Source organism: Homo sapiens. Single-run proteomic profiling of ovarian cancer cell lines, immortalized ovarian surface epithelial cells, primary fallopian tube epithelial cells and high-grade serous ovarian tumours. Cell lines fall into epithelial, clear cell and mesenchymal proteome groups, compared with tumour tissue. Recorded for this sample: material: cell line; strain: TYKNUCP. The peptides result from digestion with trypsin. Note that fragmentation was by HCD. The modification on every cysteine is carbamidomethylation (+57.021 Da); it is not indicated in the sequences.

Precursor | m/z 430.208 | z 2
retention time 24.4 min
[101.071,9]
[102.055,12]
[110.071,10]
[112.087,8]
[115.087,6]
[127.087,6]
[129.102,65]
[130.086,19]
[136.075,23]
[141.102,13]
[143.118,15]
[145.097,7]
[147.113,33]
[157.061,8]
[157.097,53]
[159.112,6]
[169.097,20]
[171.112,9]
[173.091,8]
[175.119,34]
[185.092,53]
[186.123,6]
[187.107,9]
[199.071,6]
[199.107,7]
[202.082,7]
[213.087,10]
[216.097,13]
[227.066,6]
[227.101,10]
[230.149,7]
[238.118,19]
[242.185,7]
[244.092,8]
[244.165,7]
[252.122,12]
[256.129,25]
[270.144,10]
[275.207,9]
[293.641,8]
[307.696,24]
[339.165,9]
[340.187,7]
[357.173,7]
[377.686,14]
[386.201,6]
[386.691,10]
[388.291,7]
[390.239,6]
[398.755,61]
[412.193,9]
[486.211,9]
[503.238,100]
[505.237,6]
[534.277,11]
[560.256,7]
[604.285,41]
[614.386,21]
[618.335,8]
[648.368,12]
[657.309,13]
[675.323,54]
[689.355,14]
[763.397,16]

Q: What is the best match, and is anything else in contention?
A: SPATPACR (prob. 99%)

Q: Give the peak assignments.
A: 112.087 -> R-NH3 immonium, 141.102 -> PA-CO internal, 145.097 -> AT-CO internal, 157.097 -> a2, 169.097 -> PA internal, 171.112 -> TP-CO internal, 173.091 -> AT internal, 175.119 -> y1, 185.092 -> b2, 199.107 -> TP internal, 238.118 -> b3-H2O, 252.122 -> y4 2+, 256.129 -> b3, 270.144 -> PAT internal, 293.641 -> y5-H2O 2+, 339.165 -> b4-H2O, 357.173 -> b4, 377.686 -> y7-H2O 2+, 386.691 -> y7 2+, 486.211 -> y4-NH3, 503.238 -> y4, 604.285 -> y5, 657.309 -> y6-H2O, 675.323 -> y6

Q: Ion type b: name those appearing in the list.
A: b2, b3 and b4.